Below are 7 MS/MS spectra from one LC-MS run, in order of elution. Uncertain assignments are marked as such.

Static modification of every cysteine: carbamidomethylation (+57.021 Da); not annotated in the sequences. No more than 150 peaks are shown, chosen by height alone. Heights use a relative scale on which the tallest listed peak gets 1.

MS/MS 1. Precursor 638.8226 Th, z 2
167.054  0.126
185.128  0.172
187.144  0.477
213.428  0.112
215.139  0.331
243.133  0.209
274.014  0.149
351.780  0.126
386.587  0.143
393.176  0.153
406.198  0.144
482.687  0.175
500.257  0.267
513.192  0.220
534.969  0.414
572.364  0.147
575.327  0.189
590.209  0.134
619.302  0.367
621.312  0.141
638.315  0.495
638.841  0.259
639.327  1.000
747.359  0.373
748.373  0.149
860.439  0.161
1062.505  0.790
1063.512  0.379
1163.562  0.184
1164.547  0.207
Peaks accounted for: [(619.302, "y6"), (747.359, "y7"), (860.439, "y8"), (1062.505, "y10"), (1163.562, "y11"), (215.139, "b2"), (187.144, "a2"), (1063.512, "y10+i")]
Matches:
1. ITSDLQSEANAK | 90%
Precursor mass error: -0.0 ppm; From protein: DNA topoisomerase 1 (topA, O66893)

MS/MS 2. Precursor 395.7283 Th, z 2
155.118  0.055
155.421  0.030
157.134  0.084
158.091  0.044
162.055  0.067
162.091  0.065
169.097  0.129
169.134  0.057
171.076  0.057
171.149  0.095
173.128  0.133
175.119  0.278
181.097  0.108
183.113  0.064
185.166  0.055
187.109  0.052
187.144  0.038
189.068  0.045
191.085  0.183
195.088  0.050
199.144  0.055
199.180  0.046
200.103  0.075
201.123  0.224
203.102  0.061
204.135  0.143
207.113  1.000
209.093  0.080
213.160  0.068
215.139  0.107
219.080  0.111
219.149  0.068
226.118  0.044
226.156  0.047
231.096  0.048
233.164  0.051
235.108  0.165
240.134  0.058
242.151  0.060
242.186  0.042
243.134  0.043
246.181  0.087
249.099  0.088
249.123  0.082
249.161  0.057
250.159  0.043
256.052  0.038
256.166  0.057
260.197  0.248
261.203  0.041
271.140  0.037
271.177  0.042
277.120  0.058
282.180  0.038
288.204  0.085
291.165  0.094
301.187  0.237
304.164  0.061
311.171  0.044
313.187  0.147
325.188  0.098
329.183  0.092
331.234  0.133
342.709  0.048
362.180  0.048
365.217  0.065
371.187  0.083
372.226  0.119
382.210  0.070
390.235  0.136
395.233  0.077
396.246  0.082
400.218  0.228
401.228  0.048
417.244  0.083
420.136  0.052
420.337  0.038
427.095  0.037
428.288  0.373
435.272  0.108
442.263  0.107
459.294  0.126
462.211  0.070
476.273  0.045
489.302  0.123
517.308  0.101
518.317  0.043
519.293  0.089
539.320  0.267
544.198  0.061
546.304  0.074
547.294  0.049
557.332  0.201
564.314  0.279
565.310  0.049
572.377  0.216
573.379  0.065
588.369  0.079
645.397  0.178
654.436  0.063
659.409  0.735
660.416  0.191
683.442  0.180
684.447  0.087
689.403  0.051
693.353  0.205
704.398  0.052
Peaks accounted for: [(260.197, "y2"), (331.234, "y3"), (459.294, "y4"), (572.377, "y5"), (659.409, "y6"), (219.080, "b2"), (242.186, "y2-18"), (442.263, "y4-17"), (191.085, "a2"), (261.203, "y2+i"), (573.379, "y5+i"), (660.416, "y6+i")]
Matches:
1. MSIQAIK | 98%
Precursor mass error: +0.2 ppm; From protein: Chorismate synthase (aroC, O66493)

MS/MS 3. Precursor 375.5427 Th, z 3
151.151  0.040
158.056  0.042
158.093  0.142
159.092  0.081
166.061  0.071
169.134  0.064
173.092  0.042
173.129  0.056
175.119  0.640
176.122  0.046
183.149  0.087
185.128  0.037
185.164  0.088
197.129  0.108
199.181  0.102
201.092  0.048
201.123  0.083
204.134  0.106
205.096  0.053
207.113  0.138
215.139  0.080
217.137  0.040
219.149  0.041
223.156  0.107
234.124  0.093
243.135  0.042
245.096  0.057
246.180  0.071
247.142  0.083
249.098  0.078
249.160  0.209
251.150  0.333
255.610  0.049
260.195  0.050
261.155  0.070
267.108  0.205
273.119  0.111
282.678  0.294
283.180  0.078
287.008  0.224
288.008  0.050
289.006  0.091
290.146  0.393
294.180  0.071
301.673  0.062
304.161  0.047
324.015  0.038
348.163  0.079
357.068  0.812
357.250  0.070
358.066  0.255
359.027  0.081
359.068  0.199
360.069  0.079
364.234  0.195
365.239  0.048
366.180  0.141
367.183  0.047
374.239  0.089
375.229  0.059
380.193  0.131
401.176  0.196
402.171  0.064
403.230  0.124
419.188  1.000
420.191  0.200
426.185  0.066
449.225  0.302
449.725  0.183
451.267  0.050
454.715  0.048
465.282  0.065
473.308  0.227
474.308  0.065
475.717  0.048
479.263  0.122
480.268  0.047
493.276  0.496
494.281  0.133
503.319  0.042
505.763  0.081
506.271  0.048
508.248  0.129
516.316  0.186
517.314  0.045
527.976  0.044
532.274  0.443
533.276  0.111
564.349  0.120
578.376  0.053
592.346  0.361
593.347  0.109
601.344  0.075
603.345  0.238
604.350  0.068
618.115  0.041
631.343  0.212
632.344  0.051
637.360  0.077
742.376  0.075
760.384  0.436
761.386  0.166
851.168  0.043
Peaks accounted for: [(175.119, "y1"), (290.146, "y2"), (419.188, "y3"), (532.274, "y4"), (631.343, "y5"), (760.384, "y6"), (449.225, "y7^2"), (505.763, "y8^2"), (364.234, "b3"), (493.276, "b4"), (247.142, "b4^2"), (592.346, "b5"), (158.093, "y1-17"), (273.119, "y2-17"), (401.176, "y3-18"), (201.092, "y3-18^2"), (742.376, "y6-18"), (199.181, "a2"), (465.282, "a4"), (564.349, "a5"), (215.139, "internal-IE-28"), (223.156, "internal-LH-28"), (243.135, "internal-IE"), (249.098, "internal-HE-18"), (251.150, "internal-LH"), (267.108, "internal-HE"), (366.180, "internal-HEV"), (380.193, "internal-LHE"), (479.263, "internal-LHEV"), (176.122, "y1+i"), (365.239, "b3+i"), (367.183, "internal-HEV+i"), (420.191, "y3+i"), (449.725, "y7^2+i"), (480.268, "internal-LHEV+i"), (494.281, "b4+i"), (533.276, "y4+i"), (593.347, "b5+i"), (632.344, "y5+i"), (761.386, "y6+i")]
Matches:
1. LLHEVIEDR isolated at M+1 | 99%
From protein: Helicase HerA barrel domain-containing protein (aq_1682, O67593)

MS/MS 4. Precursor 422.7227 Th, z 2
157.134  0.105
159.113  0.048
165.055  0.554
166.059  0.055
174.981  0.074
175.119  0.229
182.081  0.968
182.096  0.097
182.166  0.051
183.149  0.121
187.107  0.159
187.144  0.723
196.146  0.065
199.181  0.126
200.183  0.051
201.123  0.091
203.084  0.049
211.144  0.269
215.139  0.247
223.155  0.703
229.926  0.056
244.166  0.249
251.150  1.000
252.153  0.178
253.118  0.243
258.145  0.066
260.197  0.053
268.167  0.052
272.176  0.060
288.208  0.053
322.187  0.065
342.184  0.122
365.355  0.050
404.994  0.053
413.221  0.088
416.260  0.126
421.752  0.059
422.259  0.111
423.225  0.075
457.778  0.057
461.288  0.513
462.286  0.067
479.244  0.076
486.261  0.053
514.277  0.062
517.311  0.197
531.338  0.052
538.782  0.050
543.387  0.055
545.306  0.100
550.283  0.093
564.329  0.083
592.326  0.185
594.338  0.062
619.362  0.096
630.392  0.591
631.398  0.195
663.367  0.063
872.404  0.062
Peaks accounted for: [(182.081, "y1"), (253.118, "y2"), (251.150, "b2"), (461.288, "b4"), (592.326, "b5"), (663.367, "b6"), (223.155, "a2"), (564.329, "a5"), (342.184, "internal-PIM"), (413.221, "internal-PIMA"), (252.153, "b2+i")]
Matches:
1. HIPIMAY | 90%
Precursor mass error: -0.5 ppm; From protein: Delta-aminolevulinic acid dehydratase (hemB, O67876)

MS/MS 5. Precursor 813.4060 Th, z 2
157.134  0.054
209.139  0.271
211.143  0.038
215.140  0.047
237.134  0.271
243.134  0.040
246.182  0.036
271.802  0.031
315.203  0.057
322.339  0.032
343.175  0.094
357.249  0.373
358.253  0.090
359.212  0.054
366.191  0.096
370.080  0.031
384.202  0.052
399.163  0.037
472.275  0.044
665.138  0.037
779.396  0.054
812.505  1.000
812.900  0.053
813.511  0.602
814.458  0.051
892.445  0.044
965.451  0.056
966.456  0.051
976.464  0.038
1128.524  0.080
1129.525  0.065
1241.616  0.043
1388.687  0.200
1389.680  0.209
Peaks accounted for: [(246.182, "y2"), (779.396, "y7"), (965.451, "y9"), (1128.524, "y10"), (1241.616, "y11"), (1388.687, "y12"), (237.134, "b2"), (384.202, "b3"), (366.191, "b3-18"), (209.139, "a2"), (966.456, "y9+i"), (1129.525, "y10+i"), (1389.680, "y12+i")]
Matches:
1. HVFIYGEGAEEFVK isolated at M+1 | 90%
From protein: Uncharacterized protein aq_2005 (aq_2005, O67808)

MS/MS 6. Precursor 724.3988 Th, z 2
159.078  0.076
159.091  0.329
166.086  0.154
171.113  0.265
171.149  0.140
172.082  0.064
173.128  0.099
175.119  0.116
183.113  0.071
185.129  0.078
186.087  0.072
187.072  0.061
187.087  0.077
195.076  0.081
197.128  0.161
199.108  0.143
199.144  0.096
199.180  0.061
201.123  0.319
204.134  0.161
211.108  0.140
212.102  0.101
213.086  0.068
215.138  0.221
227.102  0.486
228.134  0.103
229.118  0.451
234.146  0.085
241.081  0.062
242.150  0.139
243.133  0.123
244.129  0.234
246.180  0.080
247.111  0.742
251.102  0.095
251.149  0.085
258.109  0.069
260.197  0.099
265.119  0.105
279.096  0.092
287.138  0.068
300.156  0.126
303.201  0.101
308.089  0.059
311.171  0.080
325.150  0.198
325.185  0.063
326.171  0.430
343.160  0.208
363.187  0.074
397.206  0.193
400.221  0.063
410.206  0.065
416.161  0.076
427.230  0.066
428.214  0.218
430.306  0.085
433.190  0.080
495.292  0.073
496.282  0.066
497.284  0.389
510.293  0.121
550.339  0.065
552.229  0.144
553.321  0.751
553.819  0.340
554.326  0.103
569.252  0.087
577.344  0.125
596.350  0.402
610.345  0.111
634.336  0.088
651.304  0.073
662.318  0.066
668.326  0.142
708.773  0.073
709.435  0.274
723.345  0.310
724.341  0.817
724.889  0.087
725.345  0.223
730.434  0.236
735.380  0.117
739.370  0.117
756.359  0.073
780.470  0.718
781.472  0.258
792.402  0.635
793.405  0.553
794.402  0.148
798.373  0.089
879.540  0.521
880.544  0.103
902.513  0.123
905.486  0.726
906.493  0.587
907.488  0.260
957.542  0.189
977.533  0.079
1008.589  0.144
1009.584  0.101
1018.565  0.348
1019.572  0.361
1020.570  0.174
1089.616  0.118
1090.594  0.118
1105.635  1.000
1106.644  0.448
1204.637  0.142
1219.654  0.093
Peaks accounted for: [(204.134, "y2"), (303.201, "y3"), (497.284, "y5"), (596.350, "y6"), (709.435, "y7"), (780.470, "y8"), (879.540, "y9"), (1008.589, "y10"), (1105.635, "y11"), (553.321, "y11^2"), (610.345, "y12^2"), (229.118, "b2"), (343.160, "b3"), (569.252, "b5"), (668.326, "b6"), (496.282, "y10-17^2"), (211.108, "b2-18"), (325.150, "b3-18"), (552.229, "b5-17"), (651.304, "b6-17"), (201.123, "a2"), (300.156, "internal-EVA"), (325.185, "internal-LNP"), (326.171, "internal-PEV"), (397.206, "internal-PEVA"), (510.293, "internal-PEVAI"), (553.819, "y11^2+i"), (554.326, "y11^2+2i"), (781.472, "y8+i"), (880.544, "y9+i"), (1106.644, "y11+i")]
Matches:
1. [+27.9949]-SLNPEVAIVGHVGK | 70%

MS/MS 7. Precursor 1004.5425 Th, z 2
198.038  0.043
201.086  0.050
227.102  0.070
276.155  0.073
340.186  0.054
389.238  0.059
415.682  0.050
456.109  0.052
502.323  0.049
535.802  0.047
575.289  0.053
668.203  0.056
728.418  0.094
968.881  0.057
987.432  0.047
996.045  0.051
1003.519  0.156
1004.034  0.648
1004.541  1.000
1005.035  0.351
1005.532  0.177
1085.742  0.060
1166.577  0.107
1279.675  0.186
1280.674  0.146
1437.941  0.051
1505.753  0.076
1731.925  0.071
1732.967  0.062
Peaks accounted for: [(276.155, "y2"), (389.238, "y3"), (502.323, "y4"), (728.418, "y6"), (201.086, "b2"), (1166.577, "b10"), (1279.675, "b11"), (1505.753, "b13"), (1731.925, "b15"), (1004.034, "parent^2"), (227.102, "internal-PE"), (340.186, "internal-IPE"), (1004.541, "parent^2+i"), (1005.035, "parent^2+2i"), (1005.532, "parent^2+3i"), (1280.674, "b11+i")]
Matches:
1. EAILENRPQDIPELIEK isolated at M+1 | 90%
From protein: Twitching mobility protein (pilU, O67906)

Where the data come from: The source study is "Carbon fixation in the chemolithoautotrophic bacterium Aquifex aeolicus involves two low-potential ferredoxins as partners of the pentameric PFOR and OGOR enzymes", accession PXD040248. The sample was sourced from Aquifex aeolicus. Sample conditions: strain: VF5; material: cells; medium: SME mineral medium with thiosulfate under H2/CO2; time: late exponential phase; extract: total protein extract (5% SDS), S-Trap digestion. The digest was prepared with trypsin. Acquisition details: instrument Q Exactive, fragmentation HCD.